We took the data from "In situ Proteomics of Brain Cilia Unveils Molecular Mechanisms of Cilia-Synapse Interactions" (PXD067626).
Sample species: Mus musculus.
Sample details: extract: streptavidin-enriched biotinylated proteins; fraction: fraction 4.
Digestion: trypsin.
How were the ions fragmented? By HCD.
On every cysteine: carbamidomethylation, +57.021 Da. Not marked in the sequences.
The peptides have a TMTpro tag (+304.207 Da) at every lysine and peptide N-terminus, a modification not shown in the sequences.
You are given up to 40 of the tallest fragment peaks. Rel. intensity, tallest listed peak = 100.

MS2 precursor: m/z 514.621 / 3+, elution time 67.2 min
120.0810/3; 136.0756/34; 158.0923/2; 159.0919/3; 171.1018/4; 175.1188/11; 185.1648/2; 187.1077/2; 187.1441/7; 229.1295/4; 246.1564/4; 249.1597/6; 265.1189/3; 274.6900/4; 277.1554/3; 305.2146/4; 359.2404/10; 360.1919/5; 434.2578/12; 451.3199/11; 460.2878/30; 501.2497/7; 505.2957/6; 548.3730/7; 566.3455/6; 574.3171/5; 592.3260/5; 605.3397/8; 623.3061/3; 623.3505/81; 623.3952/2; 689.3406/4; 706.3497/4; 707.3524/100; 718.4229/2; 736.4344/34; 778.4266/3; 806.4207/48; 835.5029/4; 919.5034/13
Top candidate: EASDVLYTIAR
Confidence: confident
Modified residues: only the fixed ones | Theoretical neutral mass: 1540.8422 Da | Backbone bonds with an ion: 10 of 10 | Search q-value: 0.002
Matched peaks: 707.3524 = b4, 623.3505 = y5, 806.4207 = b5, 736.4344 = y6, 136.0756 = Imm-Y, 460.2878 = y4, 919.5034 = b6, 434.2578 = b1, 175.1188 = y1, 359.2404 = y3, 605.3397 = y5-18, 505.2957 = b2, 249.1597 = int. LY-28, 592.3260 = b3, 574.3171 = b3-18, 305.2146 = whole tag, 229.1295 = y2-17, 246.1564 = y2, 689.3406 = b4-18, 835.5029 = y7, 277.1554 = int. LY, 778.4266 = a5, 265.1189 = int. YT, 718.4229 = y6-18, 158.0923 = y1-17